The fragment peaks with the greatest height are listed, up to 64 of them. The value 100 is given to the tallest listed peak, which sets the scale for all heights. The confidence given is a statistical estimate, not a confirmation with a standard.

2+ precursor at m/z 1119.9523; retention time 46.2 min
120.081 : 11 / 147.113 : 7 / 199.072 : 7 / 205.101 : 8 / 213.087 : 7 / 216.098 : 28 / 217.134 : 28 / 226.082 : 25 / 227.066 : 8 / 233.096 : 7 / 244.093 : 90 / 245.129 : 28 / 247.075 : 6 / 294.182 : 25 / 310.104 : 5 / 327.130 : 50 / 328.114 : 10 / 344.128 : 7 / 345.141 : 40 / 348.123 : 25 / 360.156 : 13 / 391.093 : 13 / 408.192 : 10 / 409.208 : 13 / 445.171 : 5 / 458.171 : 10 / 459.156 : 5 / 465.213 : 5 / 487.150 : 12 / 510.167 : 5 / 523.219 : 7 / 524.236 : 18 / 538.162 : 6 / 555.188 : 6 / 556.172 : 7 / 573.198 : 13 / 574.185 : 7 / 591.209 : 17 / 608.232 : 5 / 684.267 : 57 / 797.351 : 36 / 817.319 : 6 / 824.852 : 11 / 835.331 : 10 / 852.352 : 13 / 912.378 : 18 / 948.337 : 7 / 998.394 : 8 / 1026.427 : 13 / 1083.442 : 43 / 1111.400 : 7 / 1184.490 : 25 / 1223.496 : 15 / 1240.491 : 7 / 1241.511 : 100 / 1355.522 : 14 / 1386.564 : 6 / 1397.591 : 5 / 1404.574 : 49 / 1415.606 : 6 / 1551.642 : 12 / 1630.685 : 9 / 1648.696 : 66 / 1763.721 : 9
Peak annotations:
y1: 147.113
y2: 294.182
y3: 409.208
y4: 524.236
y5: 684.267
y6: 797.351
y7: 912.378
y8: 1026.427
y9: 1083.442
y10: 1184.490
y11: 1241.511
y12: 1404.574
y13: 1551.642
y14: 1648.696
y14^2: 824.852
y15: 1763.721
b2: 244.093
b3: 345.141
b5: 591.209
b7: 835.331
b8: 998.394
y11-18: 1223.496
y12-18: 1386.564
y14-18: 1630.685
b2-18: 226.082
b2-17: 227.066
b3-18: 327.130
b3-17: 328.114
b4-18: 458.171
b4-17: 459.156
b5-18: 573.198
b5-17: 574.185
b7-18: 817.319
a2: 216.098
internal-TM-28: 205.101
internal-DP: 213.087
internal-PF-28: 217.134
internal-TM: 233.096
internal-PF: 245.129
internal-MD: 247.075
internal-MDP: 344.128
internal-TMD: 348.123
internal-DPF: 360.156
internal-C[Carbamidomethyl]DD: 391.093
internal-PFY: 408.192
internal-PFYG: 465.213
internal-DPFY: 523.219
internal-C[Carbamidomethyl]DDF: 538.162
F immonium: 120.081
Rank 1: NETMDPFYGTGNDIC[Carbamidomethyl]DDFK, probability 0.99
Elemental formula: C95H135N23O36S2
Calculated monoisotopic mass: 2237.8882 Da
Error: +0.8 ppm
Matched intensity: 90%
Measured neutral mass: 2237.890 Da
Residues whose order the peaks leave open: N1-E2

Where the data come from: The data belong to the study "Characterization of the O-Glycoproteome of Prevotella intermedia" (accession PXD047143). Species: Prevotella intermedia ATCC 25611 = DSM 20706. The sample: strain: ATCC 25611. The digestion used trypsin. Instrument used: Orbitrap Fusion Lumos.